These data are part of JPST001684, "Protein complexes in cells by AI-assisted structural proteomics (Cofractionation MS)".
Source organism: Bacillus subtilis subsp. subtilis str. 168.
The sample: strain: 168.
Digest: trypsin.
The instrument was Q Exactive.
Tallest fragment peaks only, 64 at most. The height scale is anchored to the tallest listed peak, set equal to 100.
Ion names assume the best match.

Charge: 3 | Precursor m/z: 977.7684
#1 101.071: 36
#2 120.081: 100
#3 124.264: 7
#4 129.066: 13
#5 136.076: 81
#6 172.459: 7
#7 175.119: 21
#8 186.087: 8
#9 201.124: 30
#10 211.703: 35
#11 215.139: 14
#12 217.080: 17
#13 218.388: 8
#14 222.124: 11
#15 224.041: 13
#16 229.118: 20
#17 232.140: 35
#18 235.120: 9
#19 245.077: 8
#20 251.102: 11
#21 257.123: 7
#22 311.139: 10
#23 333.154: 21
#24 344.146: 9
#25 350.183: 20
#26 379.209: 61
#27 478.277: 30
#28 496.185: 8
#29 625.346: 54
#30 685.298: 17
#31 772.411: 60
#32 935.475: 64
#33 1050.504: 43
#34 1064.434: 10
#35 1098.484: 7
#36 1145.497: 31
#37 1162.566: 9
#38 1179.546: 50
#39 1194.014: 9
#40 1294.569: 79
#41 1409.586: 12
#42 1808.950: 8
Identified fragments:
175.119: y1
232.140: y2
379.209: y3
478.277: y4
625.346: y5
772.411: y6
935.475: y7
1050.504: y8
1179.546: y9
1294.569: y10
333.154: b3
1145.497: b10
186.087: GQ internal
201.124: DL-CO internal
217.080: TD internal
229.118: DL internal
235.120: PH internal
245.077: DE internal
257.123: QQ internal
311.139: YF internal
344.146: DLD internal
101.071: Imm-Q
120.081: Imm-F
136.076: Imm-Y
Likeliest peptide: FGQQPHTSFDYTDLDEDYFFVFGR (99%)
Molecular formula: C137H179N31O42 | Precursor error: +0.3 ppm | Explained intensity: 80% | From protein: Putative tRNA (cytidine(34)-2'-O)-methyltransferase (cspR, O31590) | Location: 85-108 | Protein's organism: Bacillus subtilis | Precursor neutral mass: 2930.283 Da